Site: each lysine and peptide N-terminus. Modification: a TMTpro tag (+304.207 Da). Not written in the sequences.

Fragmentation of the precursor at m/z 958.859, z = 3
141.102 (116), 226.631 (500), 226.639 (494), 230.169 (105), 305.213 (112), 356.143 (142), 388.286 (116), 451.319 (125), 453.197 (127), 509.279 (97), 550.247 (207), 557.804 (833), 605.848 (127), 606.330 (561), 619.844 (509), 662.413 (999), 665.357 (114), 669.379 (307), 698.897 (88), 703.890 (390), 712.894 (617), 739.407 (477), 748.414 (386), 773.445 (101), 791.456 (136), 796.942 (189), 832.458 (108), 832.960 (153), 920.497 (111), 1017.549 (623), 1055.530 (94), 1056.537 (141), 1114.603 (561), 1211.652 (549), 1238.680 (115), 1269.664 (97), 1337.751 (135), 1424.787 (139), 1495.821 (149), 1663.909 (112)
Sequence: KEENEVSAPAPPPEEPNK
ID confidence: high, 99%
Share of listed intensity explained: 82% | Measured neutral mass: 2873.555 Da | Residues whose order the peaks leave open: K1-E5, P16-N17
Marked peaks:
305.213	cleaved tag
356.143	internal PEE
451.319	y1
453.197	internal PPEE
509.279	y6++
550.247	internal PPPEE
557.804	y7++
606.330	y8++
619.844	b5++
662.413	y3
669.379	b6++
703.890	b7-H2O++
712.894	b7++
739.407	b8-H2O++
748.414	b8++
773.445	y4-H2O
791.456	y4
796.942	b9++
832.458	b10++
832.960	b10++ isotope
920.497	y5
1017.549	y6
1114.603	y7
1211.652	y8
1238.680	b5
1337.751	b6
1424.787	b7
1495.821	b8
1663.909	b10

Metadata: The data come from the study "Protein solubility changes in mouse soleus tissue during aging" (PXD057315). In terms of species, the sample is from Mus musculus. Sample details: run type: fraction series; material: soleus muscle; fraction: 54. The sample was digested using trypsin. Fragmentation was carried out by HCD, with Orbitrap Exploris 480 as the instrument.